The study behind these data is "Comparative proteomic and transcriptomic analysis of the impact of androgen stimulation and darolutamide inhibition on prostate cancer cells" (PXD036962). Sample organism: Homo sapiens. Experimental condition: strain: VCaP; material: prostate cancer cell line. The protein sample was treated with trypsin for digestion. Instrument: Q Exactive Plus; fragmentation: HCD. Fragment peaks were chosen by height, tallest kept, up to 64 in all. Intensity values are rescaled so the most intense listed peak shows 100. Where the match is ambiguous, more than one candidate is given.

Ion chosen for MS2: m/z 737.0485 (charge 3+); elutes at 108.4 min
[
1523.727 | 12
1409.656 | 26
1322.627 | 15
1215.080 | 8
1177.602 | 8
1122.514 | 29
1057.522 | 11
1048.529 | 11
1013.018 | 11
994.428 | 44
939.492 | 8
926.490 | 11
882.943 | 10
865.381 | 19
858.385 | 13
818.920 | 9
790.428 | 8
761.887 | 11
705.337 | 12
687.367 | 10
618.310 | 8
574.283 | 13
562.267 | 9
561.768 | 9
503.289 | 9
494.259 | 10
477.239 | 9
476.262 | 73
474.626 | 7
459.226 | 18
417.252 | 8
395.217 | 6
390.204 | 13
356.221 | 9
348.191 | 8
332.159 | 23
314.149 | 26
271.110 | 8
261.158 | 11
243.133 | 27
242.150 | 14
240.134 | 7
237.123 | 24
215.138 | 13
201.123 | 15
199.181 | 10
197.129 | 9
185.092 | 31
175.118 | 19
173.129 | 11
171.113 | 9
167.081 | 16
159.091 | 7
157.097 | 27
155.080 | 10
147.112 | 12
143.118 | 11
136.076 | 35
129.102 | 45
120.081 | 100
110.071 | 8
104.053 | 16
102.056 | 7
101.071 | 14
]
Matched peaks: {"175.118": "y1", "476.262": "y4", "865.381": "y7", "994.428": "y8", "1122.514": "y9", "561.768": "y9++", "618.310": "y10++", "1322.627": "y11", "1409.656": "y12", "705.337": "y12++", "761.887": "y13++", "882.943": "y15++", "939.492": "y16++", "1013.018": "y17++", "185.092": "b2", "332.159": "b3", "574.283": "b5", "687.367": "b6", "459.226": "y4-NH3", "167.081": "b2-H2O", "314.149": "b3-H2O", "157.097": "a2", "155.080": "internal PG", "173.129": "internal IS-CO", "201.123": "internal IS", "215.138": "internal LE-CO", "243.133": "internal LE", "261.158": "internal FL", "348.191": "internal SFL", "390.204": "internal FLE", "102.056": "imm. E", "104.053": "imm. M", "120.081": "imm. F", "562.267": "y9++ isotope"}
Suggested sequence: PSFLEIISSIKEEMEPGFR
ID confidence: 99%
Lower-ranked matches: none
Calculated mass: 2208.1137 Da
Intensity explained: 66%
Bonds covered: 13 of 18
Protein: Insulin-like growth factor 1 receptor (IGF1R, P08069)
Residues: 1257-1275
Neutral mass: 2208.124 Da
Order not shown by the fragments: P1-S2, E13-E15, P16-F18